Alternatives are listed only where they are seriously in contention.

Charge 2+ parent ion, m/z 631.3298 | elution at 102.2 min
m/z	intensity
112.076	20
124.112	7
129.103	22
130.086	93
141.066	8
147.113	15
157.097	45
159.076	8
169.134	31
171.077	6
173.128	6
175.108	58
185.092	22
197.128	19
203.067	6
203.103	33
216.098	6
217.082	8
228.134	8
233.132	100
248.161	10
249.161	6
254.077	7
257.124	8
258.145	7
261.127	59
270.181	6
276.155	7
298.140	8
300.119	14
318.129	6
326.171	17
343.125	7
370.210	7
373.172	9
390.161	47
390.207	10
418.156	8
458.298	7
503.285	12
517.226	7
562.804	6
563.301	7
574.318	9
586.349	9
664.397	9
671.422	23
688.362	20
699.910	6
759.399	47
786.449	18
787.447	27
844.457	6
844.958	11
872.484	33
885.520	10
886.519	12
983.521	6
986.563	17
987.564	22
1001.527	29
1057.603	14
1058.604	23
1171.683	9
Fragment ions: 129.103 (y1-18); 130.086 (y1-17); 147.113 (y1); 197.128 (b2-64); 233.132 (a2); 257.124 (int. ANA); 258.145 (y2-18); 261.127 (b2); 276.155 (y2); 326.171 (b3-64); 370.210 (int. IANA); 373.172 (y3-17); 503.285 (y4); 574.318 (y5); 688.362 (y6); 759.399 (y7); 872.484 (y8); 983.521 (y9-18); 1001.527 (y9)
Hits:
1) M[+15.9949]LEIANAINEK, 99%
Calculated monoisotopic mass: 1260.6384 Da | Explained intensity: 45% | Protein: Bifunctional DNA-directed RNA polymerase subunit beta-beta' (rpoBC, O25806) | Residues: 1175-1185 | Precursor neutral mass: 1260.645 Da | Order taken from the database: M1-L2, I8-N9
Apparently also in the isolation window: TTDSSAGVLATVDGRPITK, charge 3, m/z 630.34; its peaks: 203.103 (b2); 248.161 (y2); 318.129 (b3); 458.298 (y4); 671.422 (y6); 786.449 (y7); 885.520 (y8); 986.563 (y9); 1057.603 (y10)

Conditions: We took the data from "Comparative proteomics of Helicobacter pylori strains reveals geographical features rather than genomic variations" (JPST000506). The peptides come from proteins digested with trypsin.